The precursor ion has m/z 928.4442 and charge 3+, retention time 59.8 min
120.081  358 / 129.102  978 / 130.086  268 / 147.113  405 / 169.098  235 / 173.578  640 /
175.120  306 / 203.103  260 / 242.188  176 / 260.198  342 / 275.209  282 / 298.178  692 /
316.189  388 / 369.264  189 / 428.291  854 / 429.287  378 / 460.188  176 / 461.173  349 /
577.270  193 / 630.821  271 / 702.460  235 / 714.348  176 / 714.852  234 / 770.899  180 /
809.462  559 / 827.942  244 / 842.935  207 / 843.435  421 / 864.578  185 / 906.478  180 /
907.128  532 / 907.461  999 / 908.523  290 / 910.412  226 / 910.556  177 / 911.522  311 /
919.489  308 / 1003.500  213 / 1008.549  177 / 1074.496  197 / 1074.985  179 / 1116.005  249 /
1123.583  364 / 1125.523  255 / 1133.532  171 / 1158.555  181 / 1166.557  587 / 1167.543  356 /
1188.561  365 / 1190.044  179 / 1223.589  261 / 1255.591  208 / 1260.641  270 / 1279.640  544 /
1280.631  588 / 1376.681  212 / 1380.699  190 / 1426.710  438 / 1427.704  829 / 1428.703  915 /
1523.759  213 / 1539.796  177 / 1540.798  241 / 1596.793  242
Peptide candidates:
- LVRPEVDVM[Oxidation]C[Methylthio]TAFHDNEETFLKK (confidence 90%)
Calculated mass: 2782.3128 Da
Error: -0.7 ppm
Organism: Homo sapiens
Measured neutral mass: 2782.311 Da
Order not shown by the fragments: L1-R3, P4-E5, V6-D7, M9-F13, N16-L21
Interpreted peaks: 147.113 y(1) +K, 275.209 y(2) +K, 1008.549 y(8), 1123.583 y(9) +D, 1260.641 y(10) +H, 630.821 y(10) 2+, 369.264 b(3) +LVR, 298.178 b(5) 2+ +PE, 809.462 b(7) +VD, 908.523 b(8) +V, 129.102 y(1)-H2O, 130.086 y(1)-NH3, 1116.005 b(19)-H2O 2+, 120.081 F immonium

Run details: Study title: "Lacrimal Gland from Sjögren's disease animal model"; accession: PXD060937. The specimen is from Mus musculus. The sample: material: lacrimal gland; strain: BALB/c; health: healthy control; time: 38 weeks of age; extract: urea lysate, S-Trap tryptic digest. The proteins had been digested by trypsin. Instrument and fragmentation method: Orbitrap Fusion ETD, HCD.